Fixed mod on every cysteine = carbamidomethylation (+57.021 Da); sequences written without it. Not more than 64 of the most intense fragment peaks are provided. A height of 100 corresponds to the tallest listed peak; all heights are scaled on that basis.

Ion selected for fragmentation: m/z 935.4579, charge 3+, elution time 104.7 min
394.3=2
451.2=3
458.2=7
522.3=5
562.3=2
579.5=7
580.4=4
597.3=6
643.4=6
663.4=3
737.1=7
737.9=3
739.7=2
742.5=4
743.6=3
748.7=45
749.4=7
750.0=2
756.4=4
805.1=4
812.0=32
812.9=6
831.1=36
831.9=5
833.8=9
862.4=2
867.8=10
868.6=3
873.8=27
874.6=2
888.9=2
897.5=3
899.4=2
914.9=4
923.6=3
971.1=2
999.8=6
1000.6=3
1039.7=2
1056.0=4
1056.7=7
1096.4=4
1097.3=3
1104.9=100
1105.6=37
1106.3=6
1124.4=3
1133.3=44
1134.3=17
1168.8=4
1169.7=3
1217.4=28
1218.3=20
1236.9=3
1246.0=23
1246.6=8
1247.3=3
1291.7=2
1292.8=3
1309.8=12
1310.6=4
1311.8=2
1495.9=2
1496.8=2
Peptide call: GEQGPAGPP(ox)GFQGLP(ox)GPAGTAGEVGKPGER
Assignment confidence: medium
Fragment assignments:
394.3=2 = none
451.2=3 = b5-18
458.2=7 = y4
522.3=5 = b6-18
562.3=2 = none
579.5=7 = none
580.4=4 = none
597.3=6 = b7
643.4=6 = y6
663.4=3 = y14(2+)
737.1=7 = none
737.9=3 = none
739.7=2 = none
742.5=4 = y7
743.6=3 = none
748.7=45 = y16(2+)
749.4=7 = none
750.0=2 = none
756.4=4 = none
805.1=4 = y17(2+)
812.0=32 = y26(3+)
812.9=6 = none
831.1=36 = y27(3+)
831.9=5 = none
833.8=9 = y18(2+)
862.4=2 = none
867.8=10 = y28-18(3+)
868.6=3 = none
873.8=27 = y28(3+)
874.6=2 = none
888.9=2 = none
897.5=3 = y19(2+)
899.4=2 = none
914.9=4 = none
923.6=3 = none
971.1=2 = y20(2+)
999.8=6 = none
1000.6=3 = none
1039.7=2 = none
1056.0=4 = y22(2+)
1056.7=7 = none
1096.4=4 = none
1097.3=3 = none
1104.9=100 = y23(2+)
1105.6=37 = none
1106.3=6 = none
1124.4=3 = none
1133.3=44 = y24(2+)
1134.3=17 = none
1168.8=4 = y25(2+)
1169.7=3 = none
1217.4=28 = y26(2+)
1218.3=20 = none
1236.9=3 = none
1246.0=23 = y27(2+)
1246.6=8 = none
1247.3=3 = none
1291.7=2 = none
1292.8=3 = none
1309.8=12 = y28(2+) or b14
1310.6=4 = none
1311.8=2 = none
1495.9=2 = y16
1496.8=2 = y16 13C

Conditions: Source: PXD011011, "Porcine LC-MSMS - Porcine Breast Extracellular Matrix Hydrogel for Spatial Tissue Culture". Organism(s): Sus scrofa domesticus. Proteomic characterisation of the extracellular matrix extracted from decellularised porcine breast fatty tissue, used to make hydrogels and porous scaffolds for spatial culture of human breast cells. Decellularisation with detergents (conventional method versus a modified method) was followed by protein extraction with a urea/thiourea gradient and LC-MS/MS identification. Experimental condition: material: decellularized breast fatty tissue extracellular matrix. Protease: trypsin. Spectra were acquired on LTQ Orbitrap Elite. Fragment m/z values are accurate only to about 0.5.